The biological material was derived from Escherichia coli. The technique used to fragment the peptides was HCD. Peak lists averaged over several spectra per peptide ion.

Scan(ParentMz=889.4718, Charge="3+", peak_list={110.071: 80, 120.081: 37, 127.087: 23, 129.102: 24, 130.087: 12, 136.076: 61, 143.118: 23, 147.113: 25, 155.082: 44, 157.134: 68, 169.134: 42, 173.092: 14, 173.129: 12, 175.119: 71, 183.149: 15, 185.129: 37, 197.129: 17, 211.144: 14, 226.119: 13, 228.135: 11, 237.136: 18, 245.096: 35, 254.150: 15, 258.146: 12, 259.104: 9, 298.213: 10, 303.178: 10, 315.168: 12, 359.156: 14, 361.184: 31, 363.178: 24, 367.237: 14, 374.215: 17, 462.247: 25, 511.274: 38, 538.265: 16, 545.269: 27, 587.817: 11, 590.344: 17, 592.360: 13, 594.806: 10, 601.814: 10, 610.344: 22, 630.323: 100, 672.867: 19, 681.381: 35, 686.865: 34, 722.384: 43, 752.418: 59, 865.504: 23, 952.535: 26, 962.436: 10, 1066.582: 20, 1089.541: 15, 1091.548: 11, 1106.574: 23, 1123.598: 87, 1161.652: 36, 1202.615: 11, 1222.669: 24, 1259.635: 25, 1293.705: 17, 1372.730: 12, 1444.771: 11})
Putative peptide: AIISVHTHDDLGLAVGN[Deamidated]SLAAVHAGAR
Certainty: confident, 99%
Runners-up: -
Monoisotopic mass: 2665.3936 Da | Explained intensity: 50% | Protein match: 2-isopropylmalate synthase (leuA, P09151) | Location: 197-223 | Taxon: Escherichia coli | Order taken from the database: A1-I2, S4-D10, V15-N17, G25-A26
Matched peaks: 110.071 (H immonium), 157.134 (a2), 175.119 (y1), 185.129 (b2), 228.135 (int AVG), 237.136 (int VH), 298.213 (b3), 303.178 (y3), 359.156 (int VGN[Deamidated]S), 367.237 (b4-H2O), 374.215 (y4), 511.274 (y5), 545.269 (b10^2), 601.814 (b11^2), 610.344 (y6), 630.323 (b12^2), 681.381 (y7), 686.865 (b13^2), 722.384 (b14^2), 752.418 (y8), 865.504 (y9), 952.535 (y10), 1089.541 (b10), 1106.574 (y12-H2O), 1202.615 (b11), 1259.635 (b12), 1372.730 (b13)